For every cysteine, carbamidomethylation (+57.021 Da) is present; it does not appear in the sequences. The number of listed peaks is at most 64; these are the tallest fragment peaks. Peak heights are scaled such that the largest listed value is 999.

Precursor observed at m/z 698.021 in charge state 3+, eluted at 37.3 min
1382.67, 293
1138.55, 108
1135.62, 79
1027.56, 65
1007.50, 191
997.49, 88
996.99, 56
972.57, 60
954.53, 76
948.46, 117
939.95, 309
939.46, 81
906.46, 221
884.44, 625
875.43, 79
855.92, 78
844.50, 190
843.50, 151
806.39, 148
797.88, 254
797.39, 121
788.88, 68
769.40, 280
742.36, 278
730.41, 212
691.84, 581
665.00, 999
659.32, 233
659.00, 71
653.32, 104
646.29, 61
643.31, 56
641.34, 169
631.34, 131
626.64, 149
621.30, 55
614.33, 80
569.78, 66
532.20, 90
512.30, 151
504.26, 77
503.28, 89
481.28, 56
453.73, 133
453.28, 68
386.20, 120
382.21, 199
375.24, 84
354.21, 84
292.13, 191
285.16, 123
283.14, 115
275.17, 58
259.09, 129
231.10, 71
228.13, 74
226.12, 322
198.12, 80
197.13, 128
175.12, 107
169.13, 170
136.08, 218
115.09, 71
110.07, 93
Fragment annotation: 110.07 = imm H, 169.13 = a2, 175.12 = y1, 197.13 = b2, 198.12 = internal PQ-CO, 226.12 = internal PQ, 228.13 = internal VQ, 283.14 = internal PQG, 285.16 = internal QGV, 354.21 = a4, 375.24 = y3, 382.21 = b4, 386.20 = internal GVQT, 453.28 = a5, 453.73 = y7²⁺, 481.28 = b5, 504.26 = y8²⁺, 512.30 = y4, 569.78 = y9²⁺, 641.34 = y5, 643.31 = y10²⁺, 653.32 = b12-H2O²⁺, 665.00 = y17³⁺, 691.84 = y11²⁺, 742.36 = y12²⁺, 769.40 = y6, 797.39 = y13-H2O²⁺, 797.88 = y13-NH3²⁺, 806.39 = y13²⁺, 855.92 = y14²⁺, 875.43 = y15-H2O²⁺, 884.44 = y15²⁺, 906.46 = y7, 939.46 = y16-H2O²⁺, 939.95 = y16-NH3²⁺, 948.46 = y16²⁺, 996.99 = y17²⁺, 997.49 = y17²⁺ M+1, 1007.50 = y8, 1138.55 = y9, 1382.67 = y11
Sequences that fit: {"VPQGVQTPFMTHQEHSIR": "99%"}
PTMs: none; Bonds covered: 16 of 17; From protein: Lysine-specific demethylase 9 (RSBN1, Q5VWQ0); Residues: 329-346; Neutral mass: 2091.041 Da

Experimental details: The sample comes from Homo sapiens. Cleaved with trypsin. Dissociation method: HCD.